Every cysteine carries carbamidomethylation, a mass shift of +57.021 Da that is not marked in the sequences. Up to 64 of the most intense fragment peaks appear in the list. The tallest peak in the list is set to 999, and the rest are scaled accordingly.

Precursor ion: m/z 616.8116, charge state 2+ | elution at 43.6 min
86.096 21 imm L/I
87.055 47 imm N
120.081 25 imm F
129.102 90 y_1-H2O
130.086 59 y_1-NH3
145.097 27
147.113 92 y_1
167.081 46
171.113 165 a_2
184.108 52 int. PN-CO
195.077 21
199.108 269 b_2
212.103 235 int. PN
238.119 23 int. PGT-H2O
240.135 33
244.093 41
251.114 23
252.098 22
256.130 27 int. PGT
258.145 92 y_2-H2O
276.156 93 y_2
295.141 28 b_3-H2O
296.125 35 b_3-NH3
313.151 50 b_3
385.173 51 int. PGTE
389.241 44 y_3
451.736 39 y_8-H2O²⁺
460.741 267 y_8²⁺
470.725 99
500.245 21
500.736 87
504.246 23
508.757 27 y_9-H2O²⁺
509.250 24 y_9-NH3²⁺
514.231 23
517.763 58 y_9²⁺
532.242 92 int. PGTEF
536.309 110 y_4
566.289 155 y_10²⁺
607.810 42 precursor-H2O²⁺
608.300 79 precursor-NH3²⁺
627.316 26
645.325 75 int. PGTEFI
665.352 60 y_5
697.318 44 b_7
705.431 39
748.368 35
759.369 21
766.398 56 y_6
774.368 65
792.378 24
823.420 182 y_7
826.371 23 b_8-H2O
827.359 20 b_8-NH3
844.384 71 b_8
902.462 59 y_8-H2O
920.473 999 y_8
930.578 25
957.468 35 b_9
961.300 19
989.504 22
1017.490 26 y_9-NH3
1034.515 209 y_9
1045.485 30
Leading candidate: TPNPGTEFIEK
P(correct): 0.99
PTMs: none; Elemental formula: C55H85N13O19; Share of listed intensity explained: 85%; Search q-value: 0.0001; Source protein: Lipocalin/cytosolic fatty-acid binding domain-containing protein (KIW84_020379, A0A9D4YAG4); Protein's organism: Pisum sativum; Order not shown by the fragments: none

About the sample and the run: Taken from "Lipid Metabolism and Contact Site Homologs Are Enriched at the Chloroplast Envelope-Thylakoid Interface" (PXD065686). The sample material stems from Lathyrus oleraceus. Experimental condition: material: chloroplast membrane fraction; extract: sucrose gradient membrane fraction, in-gel tryptic digest. Proteins were proteolysed with trypsin. Source instrument: Orbitrap Eclipse.